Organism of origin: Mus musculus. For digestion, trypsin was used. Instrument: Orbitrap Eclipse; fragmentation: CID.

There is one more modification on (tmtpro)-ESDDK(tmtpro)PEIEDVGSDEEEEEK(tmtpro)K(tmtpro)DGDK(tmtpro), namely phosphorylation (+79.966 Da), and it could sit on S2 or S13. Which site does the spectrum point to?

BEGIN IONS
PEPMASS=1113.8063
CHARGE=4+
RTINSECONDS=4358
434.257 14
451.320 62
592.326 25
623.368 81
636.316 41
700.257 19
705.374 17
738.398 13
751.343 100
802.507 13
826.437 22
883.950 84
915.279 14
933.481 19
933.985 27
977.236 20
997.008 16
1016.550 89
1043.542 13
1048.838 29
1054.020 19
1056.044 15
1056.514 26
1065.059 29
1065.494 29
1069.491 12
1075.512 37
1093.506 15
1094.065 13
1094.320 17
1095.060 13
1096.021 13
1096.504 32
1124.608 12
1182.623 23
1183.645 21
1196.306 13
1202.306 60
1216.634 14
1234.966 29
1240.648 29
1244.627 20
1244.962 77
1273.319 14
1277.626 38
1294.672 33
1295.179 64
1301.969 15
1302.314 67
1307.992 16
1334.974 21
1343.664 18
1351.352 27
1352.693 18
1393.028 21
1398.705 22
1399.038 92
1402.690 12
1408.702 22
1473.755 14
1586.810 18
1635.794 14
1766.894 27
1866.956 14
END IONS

The site that agrees with b3 at 636.316, b4 at 751.343 and b10^2 at 883.950 is S13 and not S2. It is on S13, making the peptide (tmtpro)-ESDDK(tmtpro)PEIEDVGS(ph)DEEEEEK(tmtpro)K(tmtpro)DGDK(tmtpro).

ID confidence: secure
Assignments: 451.32 [y1] | 623.37 [y3] | 738.40 [y4] | 1124.61 [y11^2] | 1343.66 [y15^2] | 434.26 [b1] | 636.32 [b3] | 751.34 [b4] | 1183.65 [b5] | 592.33 [b5^2] | 705.37 [b7^2] | 826.44 [b9^2] | 1766.89 [b10] | 883.95 [b10^2] | 933.48 [b11^2] | 1216.63 [y13-98^2] | 1294.67 [y15-98^2] | 1054.02 [b14-98^2] | 933.99 [b11^2 13C] | 1295.18 [y15-98^2 13C]